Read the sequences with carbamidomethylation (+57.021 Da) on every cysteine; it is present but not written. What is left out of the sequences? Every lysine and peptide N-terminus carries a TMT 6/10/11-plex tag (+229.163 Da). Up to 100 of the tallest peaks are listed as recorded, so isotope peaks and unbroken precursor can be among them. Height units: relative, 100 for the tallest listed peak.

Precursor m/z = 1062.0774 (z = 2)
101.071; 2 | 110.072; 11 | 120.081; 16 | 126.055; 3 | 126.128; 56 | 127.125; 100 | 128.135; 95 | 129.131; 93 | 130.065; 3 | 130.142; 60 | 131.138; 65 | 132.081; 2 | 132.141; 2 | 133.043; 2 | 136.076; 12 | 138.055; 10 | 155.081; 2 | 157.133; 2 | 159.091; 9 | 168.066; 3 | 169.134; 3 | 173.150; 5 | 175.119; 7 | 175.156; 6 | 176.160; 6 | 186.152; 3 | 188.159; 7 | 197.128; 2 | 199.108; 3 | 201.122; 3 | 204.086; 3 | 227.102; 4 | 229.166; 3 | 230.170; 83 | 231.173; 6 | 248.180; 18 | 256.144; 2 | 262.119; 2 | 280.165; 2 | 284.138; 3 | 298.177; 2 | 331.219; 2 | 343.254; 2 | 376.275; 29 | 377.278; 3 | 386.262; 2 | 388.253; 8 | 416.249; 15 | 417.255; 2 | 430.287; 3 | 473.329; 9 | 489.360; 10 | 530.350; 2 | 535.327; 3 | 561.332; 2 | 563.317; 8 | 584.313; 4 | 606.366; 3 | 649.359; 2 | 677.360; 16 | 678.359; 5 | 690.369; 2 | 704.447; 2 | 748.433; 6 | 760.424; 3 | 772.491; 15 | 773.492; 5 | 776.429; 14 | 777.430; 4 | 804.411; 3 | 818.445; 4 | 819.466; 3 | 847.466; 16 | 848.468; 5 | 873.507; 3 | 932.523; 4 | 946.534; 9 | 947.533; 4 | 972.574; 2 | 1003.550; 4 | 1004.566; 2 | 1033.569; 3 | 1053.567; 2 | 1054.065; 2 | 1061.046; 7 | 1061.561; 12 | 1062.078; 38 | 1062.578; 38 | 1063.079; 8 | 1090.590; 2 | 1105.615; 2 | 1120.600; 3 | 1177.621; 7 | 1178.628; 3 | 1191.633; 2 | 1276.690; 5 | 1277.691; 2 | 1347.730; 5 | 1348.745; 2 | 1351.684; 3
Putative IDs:
1) WFNVAVGSTCPWLK [high, 99%]
Modifications: only the fixed ones
Elemental formula: C95[13C]8H153N21[15N]2O23S
Matched intensity: 82%
Bonds covered: 12 of 13
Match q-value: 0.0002
Order not fixed by the main ion series: P11-W12
Assigned peaks: F immonium = 120.081, reporter = 126.128, reporter = 127.125, reporter = 128.135, reporter = 129.131, reporter = 130.142, reporter = 131.138, reporter+i = 132.141, C(cam) immonium = 133.043, W immonium = 159.091, cleaved tag = 230.170, cleaved tag+i = 231.173, PW-CO internal = 256.144, FN internal = 262.119, PW internal = 284.138, y1 = 376.275, y1+i = 377.278, a1 = 388.253, b1 = 416.249, b1+i = 417.255, y2 = 489.360, a2 = 535.327, b2 = 563.317, a3 = 649.359, b3 = 677.360, b3+i = 678.359, a4 = 748.433, y4 = 772.491, y4+i = 773.492, b4 = 776.429, b4+i = 777.430, a5 = 819.466, b5 = 847.466, b5+i = 848.468, y5 = 932.523, b6 = 946.534, b6+i = 947.533, b7 = 1003.550, y6 = 1033.569, parent-NH3²⁺ = 1053.567, parent-NH3²⁺+i = 1054.065, parent²⁺ = 1062.078, parent²⁺+i = 1062.578, parent²⁺+2i = 1063.079, b8 = 1090.590, y7 = 1120.600, y8 = 1177.621, y8+i = 1178.628, b9 = 1191.633, y9 = 1276.690, y9+i = 1277.691, y10 = 1347.730

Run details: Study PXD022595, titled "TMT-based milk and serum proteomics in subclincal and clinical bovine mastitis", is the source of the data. Organism(s): Bos taurus. The sample: material: serum. Protease used: trypsin. The instrument in this experiment was Q Exactive.